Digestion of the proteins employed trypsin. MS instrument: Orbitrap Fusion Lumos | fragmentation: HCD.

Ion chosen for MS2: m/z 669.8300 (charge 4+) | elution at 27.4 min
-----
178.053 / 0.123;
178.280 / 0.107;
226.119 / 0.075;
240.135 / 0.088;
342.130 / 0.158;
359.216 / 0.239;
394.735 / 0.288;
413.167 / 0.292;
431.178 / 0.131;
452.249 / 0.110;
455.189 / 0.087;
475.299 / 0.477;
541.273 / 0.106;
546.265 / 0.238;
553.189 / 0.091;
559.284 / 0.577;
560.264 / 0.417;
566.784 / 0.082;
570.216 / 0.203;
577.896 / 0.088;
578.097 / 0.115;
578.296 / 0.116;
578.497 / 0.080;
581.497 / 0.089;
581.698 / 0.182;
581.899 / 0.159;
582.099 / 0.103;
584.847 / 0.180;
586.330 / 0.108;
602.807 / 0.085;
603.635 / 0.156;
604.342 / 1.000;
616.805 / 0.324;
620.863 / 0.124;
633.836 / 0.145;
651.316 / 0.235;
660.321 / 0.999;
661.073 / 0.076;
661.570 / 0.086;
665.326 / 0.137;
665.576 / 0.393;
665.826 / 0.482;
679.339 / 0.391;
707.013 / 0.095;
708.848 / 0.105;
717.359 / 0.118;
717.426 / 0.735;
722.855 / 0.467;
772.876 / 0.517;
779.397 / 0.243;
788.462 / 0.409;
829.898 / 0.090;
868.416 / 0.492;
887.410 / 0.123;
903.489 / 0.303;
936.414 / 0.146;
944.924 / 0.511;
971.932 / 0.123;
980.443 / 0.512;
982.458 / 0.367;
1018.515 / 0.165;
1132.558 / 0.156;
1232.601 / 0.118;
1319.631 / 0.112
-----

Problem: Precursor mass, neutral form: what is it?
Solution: Computed: 2675.291 Da. Method: (m/z − 1.00728) × 4.

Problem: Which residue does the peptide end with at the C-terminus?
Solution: Lysine [K].

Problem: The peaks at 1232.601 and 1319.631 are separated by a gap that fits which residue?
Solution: The step is 87.030; serine (S) has residue mass 87.032 and matches it.

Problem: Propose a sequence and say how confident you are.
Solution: SRDLSPPDNHLSPQNDDALETRAK - 0.99

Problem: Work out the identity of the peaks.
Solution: int(PQ) = 226.12, y6²⁺ = 359.22, y7²⁺ = 394.74, y8²⁺ = 452.25, int(PQND) = 455.19, y4 = 475.30, b5-H2O = 541.27, b5 = 559.28, b10²⁺ = 560.26, y10²⁺ = 566.78, int(PQNDD) = 570.22, y5-H2O = 586.33, y16³⁺ = 603.64, y5 = 604.34, b11²⁺ = 616.81, b12-H2O²⁺ = 651.32, b12²⁺ = 660.32, p-H2O⁴⁺ = 665.33, p-NH3⁴⁺ = 665.58, p-NH3⁴⁺ isotope = 665.83, y12²⁺ = 679.34, b13²⁺ = 708.85, y6 = 717.43, y13²⁺ = 722.86, b14²⁺ = 772.88, y14²⁺ = 779.40, y7 = 788.46, b15²⁺ = 829.90, b8 = 868.42, b16²⁺ = 887.41, y8 = 903.49, b17-NH3²⁺ = 936.41, b17²⁺ = 944.92, b18-NH3²⁺ = 971.93, b18²⁺ = 980.44, b9 = 982.46, y9 = 1018.52, y10 = 1132.56, b11 = 1232.60, b12 = 1319.63

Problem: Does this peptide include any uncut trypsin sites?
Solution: Number missed: 2, directly after R2 and R22.

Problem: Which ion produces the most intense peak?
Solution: The identity of the m/z 604.342 peak is y5: the last 5 residues (ETRAK), charge 1+.

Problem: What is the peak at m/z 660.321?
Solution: m/z 660.321 is identified as b12²⁺, representing the first 12 residues (SRDLSPPDNHLS), charge 2+.